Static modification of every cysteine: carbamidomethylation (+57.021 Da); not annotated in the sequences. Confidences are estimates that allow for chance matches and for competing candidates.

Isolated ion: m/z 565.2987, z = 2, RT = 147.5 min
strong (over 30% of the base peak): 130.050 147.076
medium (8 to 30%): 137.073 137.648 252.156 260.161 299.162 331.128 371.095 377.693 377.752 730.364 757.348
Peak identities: 147.076 (y1), 130.050 (y1-NH3), 260.161 (y2), 757.348 (b6)
Ranked matches:
  EHTELFLLQ, probability 75%
  something else, probability 25%
Precursor neutral mass: 1128.583 Da

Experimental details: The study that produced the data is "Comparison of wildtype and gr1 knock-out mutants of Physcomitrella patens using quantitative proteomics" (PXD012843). Organism: Physcomitrium patens. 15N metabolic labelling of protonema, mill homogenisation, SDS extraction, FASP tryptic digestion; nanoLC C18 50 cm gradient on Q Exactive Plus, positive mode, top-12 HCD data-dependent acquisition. Sample details: material: protonema; treatment: low light; mixed genotypes: wild type background (plastid roGFP2 sensor line) and gr1 knockout. Protease for the digest: trypsin. These are HCD spectra.